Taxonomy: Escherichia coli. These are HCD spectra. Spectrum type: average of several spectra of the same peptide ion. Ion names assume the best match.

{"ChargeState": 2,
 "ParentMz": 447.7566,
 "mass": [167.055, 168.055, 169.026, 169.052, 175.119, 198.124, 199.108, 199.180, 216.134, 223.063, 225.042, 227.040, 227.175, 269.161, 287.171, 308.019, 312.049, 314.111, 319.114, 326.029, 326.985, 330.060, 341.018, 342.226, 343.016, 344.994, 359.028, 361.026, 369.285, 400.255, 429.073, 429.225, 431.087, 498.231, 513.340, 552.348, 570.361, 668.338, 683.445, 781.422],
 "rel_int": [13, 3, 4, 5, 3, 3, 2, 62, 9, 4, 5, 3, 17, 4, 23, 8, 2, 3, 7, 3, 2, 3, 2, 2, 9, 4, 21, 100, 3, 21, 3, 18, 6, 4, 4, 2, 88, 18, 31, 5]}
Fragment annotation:
y2	314.111
y4	498.231
y6	668.338
y7	781.422
b2	227.175
y2-H3PO4	216.134
y3-H3PO4	287.171
y4-H3PO4	400.255
y5-H3PO4	513.340
y6-H3PO4	570.361
y7-H3PO4	683.445
y7-H3PO4(2+)	342.226
a2	199.180
Sequences that fit:
* ILGILAS(+79.97)K [99%]
Modifications: phosphorylation on S7 | Chemical formula: C38H72N9O13P | Theoretical neutral mass: 893.4987 Da | Taxon: Escherichia coli | Order taken from the database: G3-I4, L5-A6, S7-K8